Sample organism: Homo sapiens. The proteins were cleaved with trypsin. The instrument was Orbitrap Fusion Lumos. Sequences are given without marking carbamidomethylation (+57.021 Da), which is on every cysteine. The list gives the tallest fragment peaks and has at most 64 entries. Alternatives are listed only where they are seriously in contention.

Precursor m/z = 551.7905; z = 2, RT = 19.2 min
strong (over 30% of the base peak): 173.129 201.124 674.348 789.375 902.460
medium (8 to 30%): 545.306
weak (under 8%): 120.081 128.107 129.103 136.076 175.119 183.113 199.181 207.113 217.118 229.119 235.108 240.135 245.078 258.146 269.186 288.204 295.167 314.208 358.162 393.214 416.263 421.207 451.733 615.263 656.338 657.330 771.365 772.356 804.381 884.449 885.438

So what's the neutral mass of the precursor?
Subtract 1.00728 from the m/z and multiply the result by 2: 1101.566 Da.

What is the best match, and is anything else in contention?
SIIDEEQLR
Assignment confidence: 99%

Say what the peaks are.
173.129	a2
175.119	y1
183.113	b2-H2O
201.124	b2
229.119	int(ID)
245.078	int(DE)
288.204	y2
314.208	b3
358.162	int(IDE)
416.263	y3
451.733	y7(2+)
545.306	y4
656.338	y5-H2O
674.348	y5
771.365	y6-H2O
772.356	y6-NH3
789.375	y6
884.449	y7-H2O
885.438	y7-NH3
902.460	y7

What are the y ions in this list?
y1, y2, y3, y4, y5, y6 and y7.